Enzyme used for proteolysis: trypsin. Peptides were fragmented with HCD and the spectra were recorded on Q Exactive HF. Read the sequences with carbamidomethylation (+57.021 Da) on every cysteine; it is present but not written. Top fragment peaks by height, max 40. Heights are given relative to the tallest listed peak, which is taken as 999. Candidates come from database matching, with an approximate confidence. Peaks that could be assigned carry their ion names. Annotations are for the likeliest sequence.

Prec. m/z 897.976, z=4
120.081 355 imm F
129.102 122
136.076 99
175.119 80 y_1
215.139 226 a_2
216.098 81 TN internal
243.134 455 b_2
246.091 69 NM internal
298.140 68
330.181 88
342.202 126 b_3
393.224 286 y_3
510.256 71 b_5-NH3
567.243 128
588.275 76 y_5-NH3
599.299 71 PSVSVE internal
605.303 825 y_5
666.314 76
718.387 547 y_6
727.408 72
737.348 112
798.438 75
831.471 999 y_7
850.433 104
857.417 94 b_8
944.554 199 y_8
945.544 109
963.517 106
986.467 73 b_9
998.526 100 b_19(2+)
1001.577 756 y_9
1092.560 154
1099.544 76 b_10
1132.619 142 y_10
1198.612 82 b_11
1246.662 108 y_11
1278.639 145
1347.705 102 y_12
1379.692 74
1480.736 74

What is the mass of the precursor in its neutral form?
Evaluating 4 × (m/z − 1.00728) gives 3587.875 Da.

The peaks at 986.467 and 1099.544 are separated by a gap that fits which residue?
The gap is 113.077, which matches leucine or isoleucine (L/I), residue mass 113.084.

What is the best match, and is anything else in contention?
  LEVANMQAELVAKPSVSVEFVTNMGIIIPDFAR [very high]
Probably co-isolated: DSITTWEILAVSMSDK/2 at m/z 898.44, with 567.243 is y_5, 666.314 is y_6, 737.348 is y_7, 850.433 is y_8, 963.517 is y_9, 1092.560 is y_10, 1278.639 is y_11, 1379.692 is y_12, 1480.736 is y_13